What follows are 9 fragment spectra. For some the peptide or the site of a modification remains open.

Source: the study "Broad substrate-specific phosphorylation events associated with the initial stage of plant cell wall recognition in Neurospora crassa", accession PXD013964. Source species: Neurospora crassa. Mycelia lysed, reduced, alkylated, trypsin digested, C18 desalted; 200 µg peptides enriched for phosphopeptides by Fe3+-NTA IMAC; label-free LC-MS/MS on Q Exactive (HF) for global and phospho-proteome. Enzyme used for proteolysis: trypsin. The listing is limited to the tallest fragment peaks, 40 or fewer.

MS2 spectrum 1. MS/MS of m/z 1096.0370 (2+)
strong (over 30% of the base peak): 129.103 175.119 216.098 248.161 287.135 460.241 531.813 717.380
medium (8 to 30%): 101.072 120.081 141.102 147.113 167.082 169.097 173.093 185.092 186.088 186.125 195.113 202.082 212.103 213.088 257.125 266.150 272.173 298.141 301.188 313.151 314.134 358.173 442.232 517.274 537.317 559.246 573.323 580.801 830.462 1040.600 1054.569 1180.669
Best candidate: TNAANSPSVAAS(+79.97)PLLGSLPDTK (0.95)
Theoretical neutral mass: 2190.0569 Da; From protein: Chromatin modification-related protein (NCU03461, Q7RWJ4); Location: 407-428; Species: Neurospora crassa
Assignments:
y4+	460.241
b3+	287.135
y2+	248.161
b2+	216.098
y7+	717.380
y1-H2O+	129.103
y10+	1040.600
b4+	358.173
y1+	147.113
internal SP	185.092
internal PD	213.088
internal SP-H2O	167.082
y4-H2O+	442.232
internal NA	186.088
y5+	573.323
internal NS	202.082
internal PDT	314.134
y8+	830.462
b6+	559.246
internal NAA	257.125
y12-H3PO4+	1180.669

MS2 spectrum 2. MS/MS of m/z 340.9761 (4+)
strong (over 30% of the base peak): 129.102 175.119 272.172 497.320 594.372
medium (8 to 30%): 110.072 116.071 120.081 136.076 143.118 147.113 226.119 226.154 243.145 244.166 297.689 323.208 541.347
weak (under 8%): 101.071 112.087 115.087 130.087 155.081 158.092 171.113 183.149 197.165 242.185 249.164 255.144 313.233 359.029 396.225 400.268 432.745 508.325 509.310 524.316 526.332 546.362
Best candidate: IKGINKIPPKPR (0.98)
Theoretical neutral mass: 1359.8714 Da; From protein: Large ribosomal subunit protein uL30 (rpl-7, Q7SBD5); Location: 94-105; Species: Neurospora crassa
Assignments:
y5+	594.372
y4+	497.320
y2+	272.172
y1+	175.119
y5++	297.689
internal GI-CO	143.118
internal PK	226.154
internal PPK	323.208
internal NK	243.145
y4++	249.164
b5+	526.332
y2-NH3+	255.144
internal GI	171.113
y3+	400.268
y1-NH3+	158.092
R-NH3 immonium	112.087
b5-H2O+	508.325
b2+	242.185
b5-NH3+	509.310

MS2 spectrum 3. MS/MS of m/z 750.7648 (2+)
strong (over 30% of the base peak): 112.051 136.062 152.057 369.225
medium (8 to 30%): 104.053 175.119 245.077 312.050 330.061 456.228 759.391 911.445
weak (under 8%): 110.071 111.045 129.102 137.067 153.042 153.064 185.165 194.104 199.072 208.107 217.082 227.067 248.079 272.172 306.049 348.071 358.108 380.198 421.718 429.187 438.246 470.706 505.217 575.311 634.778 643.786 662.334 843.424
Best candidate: EDMST(+79.97)PSHS(+79.97)PPR (0.90); else EDMS(+79.97)TPSHS(+79.97)PPR (0.05)
Theoretical neutral mass: 1499.5153 Da; From protein: M protein, serotype 2.1 (NCU08962, Q7S7F2); Location: 598-609; Species: Neurospora crassa
Assignments for the leading candidate:
y3+	369.225
b2+	245.077
y7-H3PO4+	759.391
y1+	175.119
M immonium	104.053
b2-H2O+	227.067
y2+	272.172
y5-H3PO4+	575.311
y7++	429.187
b3-H2O+	358.108
y7-H3PO4++	380.198
y4-H3PO4+	438.246
H immonium	110.071
y8-H3PO4++	470.706
y6-H3PO4+	662.334
a2+	217.082

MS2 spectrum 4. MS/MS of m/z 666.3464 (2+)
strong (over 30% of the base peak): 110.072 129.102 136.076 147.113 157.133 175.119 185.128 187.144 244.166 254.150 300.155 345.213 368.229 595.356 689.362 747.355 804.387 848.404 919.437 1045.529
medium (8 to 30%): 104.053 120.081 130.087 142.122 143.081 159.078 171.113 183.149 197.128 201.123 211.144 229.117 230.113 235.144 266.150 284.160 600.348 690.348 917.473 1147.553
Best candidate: ALDLATGNGIC(+57.02)AR (0.90)
Theoretical neutral mass: 1330.6663 Da; From protein: Methyltransferase type 11 domain-containing protein (NCU08183, Q7S4B0); Location: 57-69; Species: Neurospora crassa
Assignments:
b3+	300.155
y8+	848.404
a2+	157.133
y1+	175.119
y9+	919.437
b2+	185.128
y7+	747.355
internal ATG	230.113
y11+	1147.553

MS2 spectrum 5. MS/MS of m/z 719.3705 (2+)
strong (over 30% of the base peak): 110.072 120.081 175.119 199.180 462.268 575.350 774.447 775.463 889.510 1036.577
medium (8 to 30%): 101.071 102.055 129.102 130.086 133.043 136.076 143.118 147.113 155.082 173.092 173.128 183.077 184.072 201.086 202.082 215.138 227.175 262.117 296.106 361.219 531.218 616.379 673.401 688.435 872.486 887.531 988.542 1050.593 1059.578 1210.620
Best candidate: EASNFNSILTSVR (0.99)
Theoretical neutral mass: 1436.7260 Da; From protein: Nuclear localization protein (NCU07290, Q7S977); Location: 356-368; Species: Neurospora crassa
Assignments:
F immonium	120.081
y8+	889.510
y1+	175.119
y5+	575.350
y7+	775.463
internal IL-CO	199.180
y4+	462.268
y9+	1036.577
internal SN	202.082
a2+	173.092
y6+	688.435
y3+	361.219
internal IL	227.175
b2-H2O+	183.077
b2+	201.086
a1+	102.055
b5-H2O+	531.218
internal SN-H2O	184.072
internal LT	215.138
y8-NH3+	872.486
internal NF	262.117

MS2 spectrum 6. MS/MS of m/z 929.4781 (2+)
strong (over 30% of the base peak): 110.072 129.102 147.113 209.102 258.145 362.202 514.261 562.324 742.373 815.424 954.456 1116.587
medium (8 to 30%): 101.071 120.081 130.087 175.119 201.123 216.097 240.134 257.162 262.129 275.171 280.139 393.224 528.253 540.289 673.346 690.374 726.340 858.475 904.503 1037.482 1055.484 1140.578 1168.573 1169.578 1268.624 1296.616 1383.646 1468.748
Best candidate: LDLREDPDTIQSLSQK (0.99)
Theoretical neutral mass: 1856.9480 Da; From protein: Small GTPase RAC (rac-1, Q7RW05); Location: 123-138; Species: Neurospora crassa
Assignments:
b6+	742.373
internal DLRE	514.261
y14++	815.424
y3+	362.202
y10+	1116.587
y1-H2O+	129.102
y1+	147.113
y5+	562.324
b8+	954.456
y2-NH3+	258.145
y1-NH3+	130.087
y2-H2O+	257.162
internal QS	216.097
b9+	1055.484
Q immonium	101.071
y8+	904.503
y2+	275.171
a2+	201.123
b10+ M+1	1169.578
y6-NH3+	673.346
y6+	690.374
b10+	1168.573
b9++	528.253
b9-H2O+	1037.482

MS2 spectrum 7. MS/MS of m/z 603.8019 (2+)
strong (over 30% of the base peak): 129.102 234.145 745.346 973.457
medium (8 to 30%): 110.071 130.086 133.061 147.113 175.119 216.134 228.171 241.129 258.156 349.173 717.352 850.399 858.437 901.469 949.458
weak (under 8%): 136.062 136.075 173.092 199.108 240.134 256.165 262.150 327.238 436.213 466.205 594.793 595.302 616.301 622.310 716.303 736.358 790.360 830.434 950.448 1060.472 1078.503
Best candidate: TRPSSSEIDSK (0.99)
Theoretical neutral mass: 1205.5888 Da; From protein: ELK domain-containing protein (NCU04826, Q7S6K9); Location: 173-183; Species: Neurospora crassa
Assignments:
y1-H2O+	129.102
b9+	973.457
y2+	234.145
b7+	745.346
y1+	147.113
y9+	949.458
y2-H2O+	216.134
b2-NH3+	241.129
y1-NH3+	130.086
b2+	258.156
y3+	349.173
a7+	717.352
b8+	858.437
b6+	616.301
precursor-H2O++	594.793
b10+	1060.472
a8+	830.434

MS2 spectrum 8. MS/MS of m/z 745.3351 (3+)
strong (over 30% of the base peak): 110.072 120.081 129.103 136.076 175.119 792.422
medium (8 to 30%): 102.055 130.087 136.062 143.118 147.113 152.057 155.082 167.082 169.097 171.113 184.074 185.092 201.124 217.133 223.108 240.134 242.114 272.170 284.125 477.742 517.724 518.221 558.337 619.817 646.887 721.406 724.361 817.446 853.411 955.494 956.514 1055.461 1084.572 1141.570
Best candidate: TKEKS(+79.97)PSGNGLSDESSFLDR (0.40); else TKEKSPS(+79.97)GNGLSDESSFLDR (0.10); else T(+79.97)KEKSPSGNGLSDESSFLDR (0.10)
Assignments for the leading candidate:
F immonium	120.081
y1+	175.119
y9+	1055.461
y6+	724.361
E immonium	102.055
internal PSG	242.114
y7+	853.411

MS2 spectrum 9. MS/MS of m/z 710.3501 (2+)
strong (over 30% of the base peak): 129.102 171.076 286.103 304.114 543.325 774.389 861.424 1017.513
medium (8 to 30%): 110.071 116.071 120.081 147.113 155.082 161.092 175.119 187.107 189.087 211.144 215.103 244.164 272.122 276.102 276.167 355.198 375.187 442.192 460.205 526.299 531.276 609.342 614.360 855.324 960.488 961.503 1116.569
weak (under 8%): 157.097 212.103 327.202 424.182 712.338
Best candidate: STDVGVSC(+57.02)APGITR (0.99)
Theoretical neutral mass: 1418.6824 Da; From protein: Rds1 (NCU05143, Q1K598); Location: 342-355; Species: Neurospora crassa
Assignments:
y8+	861.424
y10+	1017.513
b3+	304.114
b3-H2O+	286.103
y5+	543.325
b2-H2O+	171.076
internal VG-CO	129.102
y7+	774.389
internal VS	187.107
y1+	175.119
y9+	960.488
y6+	614.360
y2+	276.167
internal DVG	272.122
b2+	189.087
y5-NH3+	526.299
b5+	460.205
internal DV	215.103
internal PG	155.082
b5-H2O+	442.192
a2+	161.092
internal VG	157.097